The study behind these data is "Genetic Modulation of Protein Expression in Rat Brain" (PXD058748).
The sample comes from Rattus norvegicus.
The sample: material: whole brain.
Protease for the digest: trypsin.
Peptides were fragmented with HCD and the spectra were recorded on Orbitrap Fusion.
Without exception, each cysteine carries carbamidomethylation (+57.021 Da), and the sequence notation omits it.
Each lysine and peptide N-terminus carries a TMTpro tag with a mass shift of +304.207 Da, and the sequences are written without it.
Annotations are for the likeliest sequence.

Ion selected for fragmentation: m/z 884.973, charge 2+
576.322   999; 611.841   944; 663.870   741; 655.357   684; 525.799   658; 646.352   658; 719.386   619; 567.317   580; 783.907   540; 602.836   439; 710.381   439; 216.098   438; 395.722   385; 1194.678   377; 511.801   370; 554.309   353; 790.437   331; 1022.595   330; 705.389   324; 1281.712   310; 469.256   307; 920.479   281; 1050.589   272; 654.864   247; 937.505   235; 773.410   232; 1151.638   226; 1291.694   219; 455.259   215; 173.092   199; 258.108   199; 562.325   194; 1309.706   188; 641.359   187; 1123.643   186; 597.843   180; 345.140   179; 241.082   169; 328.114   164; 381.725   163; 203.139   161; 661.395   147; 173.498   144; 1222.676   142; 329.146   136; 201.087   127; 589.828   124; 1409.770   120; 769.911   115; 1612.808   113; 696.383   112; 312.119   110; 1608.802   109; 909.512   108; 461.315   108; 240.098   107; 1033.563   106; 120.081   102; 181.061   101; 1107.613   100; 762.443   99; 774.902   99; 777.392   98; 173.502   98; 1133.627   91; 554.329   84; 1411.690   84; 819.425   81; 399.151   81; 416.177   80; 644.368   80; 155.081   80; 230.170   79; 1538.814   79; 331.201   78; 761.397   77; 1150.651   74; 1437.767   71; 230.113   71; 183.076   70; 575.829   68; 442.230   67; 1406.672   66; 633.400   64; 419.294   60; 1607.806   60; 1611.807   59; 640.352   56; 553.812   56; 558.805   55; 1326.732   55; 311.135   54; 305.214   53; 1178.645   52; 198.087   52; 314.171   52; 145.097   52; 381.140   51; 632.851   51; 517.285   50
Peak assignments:
y2 +AL: 203.139
b1 +R: 461.315
b3 +AE: 661.395
b4 +E: 790.437
b5 +F: 937.505
b6 +L: 1050.589
b6^2+: 525.799
b7 +T: 1151.638
b7^2+: 576.322
b8 +A: 1222.676
b8^2+: 611.841
b9 +S: 1309.706
b9^2+: 655.357
b10 +Q: 1437.767
b10^2+: 719.386
b11^2+ +E: 783.907
b12^2+ +A: 819.425
y3-18: 314.171
y4-18: 442.230
b3-17: 644.368
b4-17: 773.410
b5-17: 920.479
b6-17: 1033.563
b6-17^2+: 517.285
b7-18: 1133.627
b7-18^2+: 567.317
b8-18^2+: 602.836
b9-18: 1291.694
b9-18^2+: 646.352
b10-18^2+: 710.381
b11-18^2+: 774.902
a3: 633.400
a4: 762.443
a5: 909.512
a6: 1022.595
a7: 1123.643
a8: 1194.678
a9: 1281.712
a10: 1409.770
internal TA-28: 145.097
internal TA-18: 155.081
internal TA: 173.092
internal AE-18: 183.076
internal SQ-18: 198.087
internal AE: 201.087
internal SQ: 216.098
internal QE-28: 230.113
internal QE-18: 240.098
internal QE: 258.108
internal QEA-18: 311.135
internal QEA: 329.146
internal SQE: 345.140
internal ASQE: 416.177
imm F: 120.081
intact tag: 305.214
Sequence: RAEEFLTASQEAL
Conf.: 0.99
Calculated monoisotopic mass: 1767.9328 Da
Intensity explained: 67%
Cleavages seen: 11 of 12
Source protein: Serine/threonine-protein phosphatase 2A 56 kDa regulatory subunit (Ppp2r5d, A0A8I6A6K6)
Position in protein: 659-671
Species: Rattus norvegicus
Measured neutral mass: 1767.931 Da
Residues whose order the peaks leave open: A2-E3